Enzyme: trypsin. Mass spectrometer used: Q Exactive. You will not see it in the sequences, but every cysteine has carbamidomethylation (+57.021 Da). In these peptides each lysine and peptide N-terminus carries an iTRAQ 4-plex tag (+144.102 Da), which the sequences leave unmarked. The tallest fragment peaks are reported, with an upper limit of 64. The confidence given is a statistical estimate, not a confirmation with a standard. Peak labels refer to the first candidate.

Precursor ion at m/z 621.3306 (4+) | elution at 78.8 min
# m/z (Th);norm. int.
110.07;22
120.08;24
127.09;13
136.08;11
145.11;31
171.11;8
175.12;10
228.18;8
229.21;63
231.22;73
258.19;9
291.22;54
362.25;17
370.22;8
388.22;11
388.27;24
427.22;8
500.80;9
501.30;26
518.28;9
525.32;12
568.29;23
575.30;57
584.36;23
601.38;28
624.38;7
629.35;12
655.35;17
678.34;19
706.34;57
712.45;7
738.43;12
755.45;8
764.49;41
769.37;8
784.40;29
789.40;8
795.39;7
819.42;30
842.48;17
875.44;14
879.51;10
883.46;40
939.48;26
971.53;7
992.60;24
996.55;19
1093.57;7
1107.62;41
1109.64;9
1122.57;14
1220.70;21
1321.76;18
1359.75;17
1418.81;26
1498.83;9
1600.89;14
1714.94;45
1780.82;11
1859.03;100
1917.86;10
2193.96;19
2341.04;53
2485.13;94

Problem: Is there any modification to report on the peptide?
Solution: No modifications to list.

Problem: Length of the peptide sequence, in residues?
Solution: 18 residues.

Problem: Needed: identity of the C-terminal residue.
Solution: K, that is, lysine.

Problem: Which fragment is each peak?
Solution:
- 291.22: y1
- 764.49: y4
- 879.51: y5
- 992.60: y6
- 1107.62: y7
- 1220.70: y8
- 1321.76: y9
- 1418.81: y10
- 258.19: b1
- 518.28: b3
- 575.30: b4
- 706.34: b5
- 819.42: b6
- 678.34: a5
- 427.22: internal PTID
- 145.11: cleaved tag

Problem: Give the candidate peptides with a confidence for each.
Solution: LMEGMLMNPTIDLDSNKK, probability 99%

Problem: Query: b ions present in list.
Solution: b1, b3, b4, b5 and b6.

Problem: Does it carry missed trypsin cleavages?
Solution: Cleavage was missed after K17, for a total of 1.